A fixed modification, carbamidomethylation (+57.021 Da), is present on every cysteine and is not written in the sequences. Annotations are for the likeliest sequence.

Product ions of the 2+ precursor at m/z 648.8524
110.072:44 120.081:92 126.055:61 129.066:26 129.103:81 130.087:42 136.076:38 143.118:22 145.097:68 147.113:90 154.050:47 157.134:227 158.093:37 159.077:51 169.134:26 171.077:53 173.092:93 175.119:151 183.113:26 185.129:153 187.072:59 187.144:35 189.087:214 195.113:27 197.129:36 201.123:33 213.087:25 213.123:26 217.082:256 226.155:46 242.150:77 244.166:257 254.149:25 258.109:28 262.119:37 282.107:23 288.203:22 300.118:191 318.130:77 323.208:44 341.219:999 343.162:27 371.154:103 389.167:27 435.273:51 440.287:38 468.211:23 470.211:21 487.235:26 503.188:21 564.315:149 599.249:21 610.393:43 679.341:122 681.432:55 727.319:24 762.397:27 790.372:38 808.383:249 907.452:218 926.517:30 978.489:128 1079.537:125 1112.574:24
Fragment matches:
- y1-H2O, 129.103
- y1-NH3, 130.087
- y1, 147.113
- a2, 157.134
- b2, 185.129
- y2-H2O, 226.155
- b3, 242.150
- y2, 244.166
- int(AGE), 258.109
- y3-H2O, 323.208
- y3, 341.219
- y4, 440.287
- b5-NH3, 468.211
- b6-NH3, 599.249
- y6, 610.393
- y7, 681.432
- y9, 926.517
- y11, 1112.574
Candidate: LAGENMAGLVPPK
Chance of being right: 99%
Explained intensity: 41%; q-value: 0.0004

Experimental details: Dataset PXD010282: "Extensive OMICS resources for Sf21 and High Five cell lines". The study covers Spodoptera frugiperda and Trichoplusia ni. The proteins were cleaved with trypsin. Multiply charged fragments may be listed at their singly charged m/z, since the data were charge-deconvoluted.